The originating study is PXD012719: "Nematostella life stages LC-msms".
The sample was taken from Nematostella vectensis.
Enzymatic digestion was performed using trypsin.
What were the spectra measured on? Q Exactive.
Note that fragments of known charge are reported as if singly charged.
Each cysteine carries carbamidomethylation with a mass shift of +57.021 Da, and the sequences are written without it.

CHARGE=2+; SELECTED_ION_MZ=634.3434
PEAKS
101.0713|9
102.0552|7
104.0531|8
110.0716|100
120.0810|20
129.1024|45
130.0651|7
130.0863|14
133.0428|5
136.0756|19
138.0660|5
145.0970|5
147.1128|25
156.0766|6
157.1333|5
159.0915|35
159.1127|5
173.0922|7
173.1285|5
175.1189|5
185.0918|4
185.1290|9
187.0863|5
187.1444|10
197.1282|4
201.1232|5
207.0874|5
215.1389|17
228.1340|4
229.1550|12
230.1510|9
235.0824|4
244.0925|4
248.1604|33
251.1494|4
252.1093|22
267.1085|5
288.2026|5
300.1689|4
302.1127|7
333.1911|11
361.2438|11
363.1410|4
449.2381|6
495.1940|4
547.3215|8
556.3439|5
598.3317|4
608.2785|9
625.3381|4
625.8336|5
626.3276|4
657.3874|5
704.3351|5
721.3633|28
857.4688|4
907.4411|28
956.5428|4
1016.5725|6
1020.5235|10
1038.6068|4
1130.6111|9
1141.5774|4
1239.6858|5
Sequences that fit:
1. HNENLLWITK	confident, 99%
PTMs: none
Elemental formula: C58H90N16O16
Calculated mass: 1266.6721 Da
Precursor error: +0.1 ppm
Intensity explained: 67%
Bond coverage: 8 of 9
Protein: Uncharacterized protein (NEMVEDRAFT_v1g243073, A7S5V7)
Protein's organism: Nematostella vectensis
Neutral mass: 1266.672 Da
Order not shown by the fragments: E3-N4
Peak assignments:
- y1, 147.11
- y2, 248.16
- y3, 361.24
- y4, 547.32
- y8, 1016.57
- y9, 1130.61
- b2, 252.11
- b4, 495.19
- b5, 608.28
- b6, 721.36
- b7, 907.44
- b8, 1020.52
- y1-H2O, 129.10
- y1-NH3, 130.09
- y2-H2O, 230.15
- b2-NH3, 235.08
- b3-H2O, 363.14
- b6-NH3, 704.34
- prec-H2O^2, 625.34
- prec-NH3^2, 625.83
- IT-CO internal, 187.14
- IT-H2O internal, 197.13
- IT internal, 215.14
- NL internal, 228.13
- NE internal, 244.09
- LW internal, 300.17
- immonium E, 102.06
- immonium H, 110.07
- immonium W, 159.09